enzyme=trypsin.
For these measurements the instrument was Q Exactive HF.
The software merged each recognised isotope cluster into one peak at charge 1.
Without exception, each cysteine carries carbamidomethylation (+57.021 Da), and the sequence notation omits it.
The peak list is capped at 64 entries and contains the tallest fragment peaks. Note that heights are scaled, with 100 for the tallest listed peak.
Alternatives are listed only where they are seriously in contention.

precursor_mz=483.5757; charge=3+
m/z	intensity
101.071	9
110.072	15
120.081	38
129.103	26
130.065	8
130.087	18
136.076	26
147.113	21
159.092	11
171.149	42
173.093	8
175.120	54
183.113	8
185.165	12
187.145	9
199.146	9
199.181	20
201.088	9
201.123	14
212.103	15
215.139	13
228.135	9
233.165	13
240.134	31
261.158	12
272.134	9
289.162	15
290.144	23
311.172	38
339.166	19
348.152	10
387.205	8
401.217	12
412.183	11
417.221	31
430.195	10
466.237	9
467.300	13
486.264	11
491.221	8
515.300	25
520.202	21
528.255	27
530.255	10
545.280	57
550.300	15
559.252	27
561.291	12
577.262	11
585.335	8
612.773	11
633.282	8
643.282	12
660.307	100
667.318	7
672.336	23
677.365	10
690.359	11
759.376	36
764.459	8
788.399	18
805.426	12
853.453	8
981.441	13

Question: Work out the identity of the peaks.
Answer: [(660.307, "y5"), (545.280, "y4"), (175.120, "y1"), (120.081, "immonium F"), (759.376, "y6"), (417.221, "y3"), (559.252, "b6-H2O"), (528.255, "y4-NH3"), (672.336, "b7-H2O"), (212.103, "b3-H2O"), (289.162, "y2"), (233.165, "internal-FL-CO"), (643.282, "y5-NH3"), (261.158, "internal-FL"), (412.183, "b5-H2O"), (577.262, "b6"), (430.195, "b5"), (201.088, "internal-AE"), (101.071, "a2"), (272.134, "y2-NH3"), (173.093, "internal-TA")]

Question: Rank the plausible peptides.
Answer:
  AGTAEFLVDQQNR, confident

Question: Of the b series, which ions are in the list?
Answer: b5 and b6.

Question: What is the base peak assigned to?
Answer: Peak m/z 660.307 -> y5: the last 5 residues (DQQNR), charge 1+.